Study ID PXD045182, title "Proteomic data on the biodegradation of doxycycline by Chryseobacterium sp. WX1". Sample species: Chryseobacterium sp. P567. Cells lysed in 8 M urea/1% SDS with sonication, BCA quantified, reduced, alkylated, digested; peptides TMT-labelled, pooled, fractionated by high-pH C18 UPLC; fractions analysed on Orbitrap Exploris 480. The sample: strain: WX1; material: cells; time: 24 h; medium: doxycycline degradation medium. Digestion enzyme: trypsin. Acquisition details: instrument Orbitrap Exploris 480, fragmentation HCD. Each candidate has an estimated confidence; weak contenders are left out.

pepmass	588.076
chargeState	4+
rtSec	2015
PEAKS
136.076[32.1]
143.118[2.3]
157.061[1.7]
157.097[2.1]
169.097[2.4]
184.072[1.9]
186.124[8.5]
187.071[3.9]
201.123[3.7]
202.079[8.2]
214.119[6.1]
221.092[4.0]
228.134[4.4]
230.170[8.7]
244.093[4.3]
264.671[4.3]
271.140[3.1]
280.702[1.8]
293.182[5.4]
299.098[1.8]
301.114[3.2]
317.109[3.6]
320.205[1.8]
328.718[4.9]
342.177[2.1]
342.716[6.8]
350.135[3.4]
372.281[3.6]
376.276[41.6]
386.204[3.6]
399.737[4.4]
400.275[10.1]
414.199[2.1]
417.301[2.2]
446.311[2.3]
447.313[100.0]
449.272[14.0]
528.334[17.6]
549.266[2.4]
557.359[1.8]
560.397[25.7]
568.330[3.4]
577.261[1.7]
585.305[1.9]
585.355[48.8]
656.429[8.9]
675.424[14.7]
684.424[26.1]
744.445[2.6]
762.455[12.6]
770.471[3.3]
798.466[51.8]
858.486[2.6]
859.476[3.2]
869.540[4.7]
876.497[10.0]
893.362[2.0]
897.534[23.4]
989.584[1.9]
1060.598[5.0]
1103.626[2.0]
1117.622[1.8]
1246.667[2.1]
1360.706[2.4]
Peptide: [+229.1629]-GIQGVNVYGEGGLNSDIAK[+229.1629] [0.99]
Modified residues: a TMT 6/10/11-plex tag on the N-terminus and a TMT 6/10/11-plex tag on K19; Chemical formula: C97[13C]8H171N25[15N]2O33; Bonds covered: 16 of 18; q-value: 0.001; From protein: TlpA family protein disulfide reductase (EU348_02095, A0A411DI17); Location: 414-432
Assigned peaks: immonium Y = 136.076; GV internal = 157.097; VN-CO internal = 186.124; GE internal = 187.071; VN internal = 214.119; YG internal = 221.092; LN internal = 228.134; cleaved tag = 230.170; GEG internal = 244.093; GVN internal = 271.140; y3²⁺ = 280.702; NSD-H2O internal = 299.098; GEGG internal = 301.114; NSD internal = 317.109; GGLN internal = 342.177; YGE internal = 350.135; a2 = 372.281; y1 = 376.276; b2 = 400.275; y2 = 447.313; b3 = 528.334; a4 = 557.359; y3 = 560.397; b4-NH3 = 568.330; b4 = 585.355; a5 = 656.429; y4 = 675.424; b5 = 684.424; y5-H2O = 744.445; y5 = 762.455; a6 = 770.471; b6 = 798.466; y6-H2O = 858.486; y6-NH3 = 859.476; a7 = 869.540; y6 = 876.497; b7 = 897.534; y7 = 989.584; b8 = 1060.598; y9 = 1103.626; b9 = 1117.622; b10 = 1246.667; b12 = 1360.706